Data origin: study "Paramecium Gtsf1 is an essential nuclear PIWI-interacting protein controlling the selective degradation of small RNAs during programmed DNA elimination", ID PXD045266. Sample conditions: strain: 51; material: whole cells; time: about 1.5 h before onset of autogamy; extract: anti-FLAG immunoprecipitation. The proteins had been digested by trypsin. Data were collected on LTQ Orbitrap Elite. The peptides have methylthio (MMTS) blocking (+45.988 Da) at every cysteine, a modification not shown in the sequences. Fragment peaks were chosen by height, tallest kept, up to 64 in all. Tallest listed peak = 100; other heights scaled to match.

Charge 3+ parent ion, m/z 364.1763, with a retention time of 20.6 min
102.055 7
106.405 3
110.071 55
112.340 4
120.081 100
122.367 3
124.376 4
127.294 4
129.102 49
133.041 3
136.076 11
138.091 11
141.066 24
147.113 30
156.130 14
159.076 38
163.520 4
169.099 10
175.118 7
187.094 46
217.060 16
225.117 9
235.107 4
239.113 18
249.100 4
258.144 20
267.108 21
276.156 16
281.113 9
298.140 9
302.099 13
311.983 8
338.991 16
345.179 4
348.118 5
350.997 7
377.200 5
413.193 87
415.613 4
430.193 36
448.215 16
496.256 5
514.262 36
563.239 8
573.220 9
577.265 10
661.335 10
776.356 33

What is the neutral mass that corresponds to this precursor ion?
With 1.00728 as the proton mass, (m/z − 1.00728) × 3 = 1089.507 Da.

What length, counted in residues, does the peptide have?
Residues: 9.

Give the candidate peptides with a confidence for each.
#1 KGEDFTHEK	confident, 98%

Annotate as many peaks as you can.
- 102.06: E immonium
- 110.07: H immonium
- 120.08: F immonium
- 129.10: y1-H2O
- 147.11: y1
- 169.10: b2-NH3
- 239.11: internal TH
- 249.10: internal HE-H2O
- 258.14: y2-H2O
- 267.11: internal HE
- 276.16: y2
- 298.14: b3-NH3
- 302.10: internal GED
- 430.19: b4
- 496.26: y4-H2O
- 514.26: y4
- 577.27: b5
- 661.34: y5
- 776.36: y6

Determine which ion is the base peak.
For m/z 120.081, the assignment is F immonium: the immonium ion of phenylalanine.